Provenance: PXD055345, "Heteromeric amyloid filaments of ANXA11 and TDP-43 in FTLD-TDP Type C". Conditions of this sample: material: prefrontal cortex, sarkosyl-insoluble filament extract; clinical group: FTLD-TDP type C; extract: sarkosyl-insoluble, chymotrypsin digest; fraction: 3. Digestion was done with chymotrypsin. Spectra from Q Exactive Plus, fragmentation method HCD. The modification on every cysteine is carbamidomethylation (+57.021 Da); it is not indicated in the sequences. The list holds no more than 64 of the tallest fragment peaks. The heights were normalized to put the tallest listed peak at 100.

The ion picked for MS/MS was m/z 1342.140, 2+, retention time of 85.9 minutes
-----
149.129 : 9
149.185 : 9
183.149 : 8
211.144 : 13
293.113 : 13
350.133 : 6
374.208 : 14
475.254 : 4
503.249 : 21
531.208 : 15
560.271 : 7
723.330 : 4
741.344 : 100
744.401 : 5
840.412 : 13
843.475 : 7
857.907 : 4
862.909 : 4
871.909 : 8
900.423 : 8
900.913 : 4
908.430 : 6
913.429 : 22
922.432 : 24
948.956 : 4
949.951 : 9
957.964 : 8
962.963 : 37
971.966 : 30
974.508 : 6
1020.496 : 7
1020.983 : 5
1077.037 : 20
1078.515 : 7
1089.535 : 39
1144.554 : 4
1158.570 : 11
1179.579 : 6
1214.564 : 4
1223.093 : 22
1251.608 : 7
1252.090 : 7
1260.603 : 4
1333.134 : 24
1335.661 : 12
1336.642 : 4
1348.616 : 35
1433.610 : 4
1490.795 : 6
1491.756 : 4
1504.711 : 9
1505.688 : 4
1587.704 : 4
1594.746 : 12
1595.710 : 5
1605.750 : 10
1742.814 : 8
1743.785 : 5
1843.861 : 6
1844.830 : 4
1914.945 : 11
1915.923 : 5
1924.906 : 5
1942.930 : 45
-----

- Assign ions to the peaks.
  531.208 = y4; 741.344 = y6; 840.412 = y7; 1078.515 = y9; 1179.579 = y10; 1335.661 = y12; 1594.746 = y15; 744.401 = b8; 843.475 = b9; 974.508 = b10; 1089.535 = b11; 1348.616 = b14; 1504.711 = b16; 1605.750 = b17; 1742.814 = b18; 871.909 = b18^2; 1843.861 = b19; 922.432 = b19^2; 1942.930 = b20; 971.966 = b20^2; 1020.496 = b21^2; 1077.037 = b22^2; 1158.570 = b23^2; 1223.093 = b24^2; 1251.608 = b25^2; 350.133 = y3-H2O; 723.330 = y6-H2O; 862.909 = b18-H2O^2; 913.429 = b19-H2O^2; 1924.906 = b20-H2O; 962.963 = b20-H2O^2; 1214.564 = b24-NH3^2; 1914.945 = a20; 1333.134 = prec-H2O^2; 183.149 = int PI-CO; 211.144 = int PI; 293.113 = int YE; 374.208 = int PIY; 503.249 = int PIYE; 560.271 = int PIYEG

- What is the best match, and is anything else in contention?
  ASGRTTGIVMDSGDGVTHTVPIYEGY
Confidence: 99%
Other candidates: -

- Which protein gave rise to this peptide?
  Actin, cytoplasmic 2 (ACTG1, P63261), residues 144 to 169; it is shared, with other genes numbering 1.

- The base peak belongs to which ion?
  The ion y6 gives the peak at m/z 741.344; it corresponds to the last 6 residues (PIYEGY), charge 1+.